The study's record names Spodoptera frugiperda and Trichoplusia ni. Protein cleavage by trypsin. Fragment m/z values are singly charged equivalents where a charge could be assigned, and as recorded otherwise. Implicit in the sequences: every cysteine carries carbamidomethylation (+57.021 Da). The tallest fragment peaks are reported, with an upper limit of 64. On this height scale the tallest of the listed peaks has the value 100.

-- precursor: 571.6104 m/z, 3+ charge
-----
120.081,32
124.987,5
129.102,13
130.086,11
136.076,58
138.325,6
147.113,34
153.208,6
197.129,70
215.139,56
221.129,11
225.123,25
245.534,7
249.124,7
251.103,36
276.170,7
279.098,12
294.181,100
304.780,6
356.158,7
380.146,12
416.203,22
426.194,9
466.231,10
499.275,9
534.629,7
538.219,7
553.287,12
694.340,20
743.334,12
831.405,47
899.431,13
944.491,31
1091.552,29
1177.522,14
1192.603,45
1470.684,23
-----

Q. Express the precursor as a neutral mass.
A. 1711.809 Da = 3 × (m/z − 1.00728).

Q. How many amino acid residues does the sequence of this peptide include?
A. The peptide is 14 residues long.

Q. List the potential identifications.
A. ELDYTFLHLDGDFK - very strong, 99%

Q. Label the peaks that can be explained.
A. imm F = 120.081 | y1-18 = 129.102 | y1-17 = 130.086 | imm Y = 136.076 | y1 = 147.113 | a2 = 215.139 | internal TF-28 = 221.129 | b2-18 = 225.123 | internal TF = 249.124 | internal DY-28 = 251.103 | y2-18 = 276.170 | internal DY = 279.098 | y2 = 294.181 | internal DYT = 380.146 | y7^2 = 416.203 | y4 = 466.231 | y6 = 694.340 | y7 = 831.405 | y8 = 944.491 | y9 = 1091.552 | y10 = 1192.603 | y12 = 1470.684

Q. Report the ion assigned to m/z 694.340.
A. The ion y6 accounts for m/z 694.340: the last 6 residues (LDGDFK), charge 1+.

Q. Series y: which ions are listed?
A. y1, y2, y4, y6, y7, y8, y9, y10 and y12.

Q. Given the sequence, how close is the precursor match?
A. Referenced to the computed m/z of 571.6104, the error is 0.0 ppm.

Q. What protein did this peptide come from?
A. Protein SMG5 (LOC113503368, A0A7E5WL39, Trichoplusia ni), residues 136 to 149.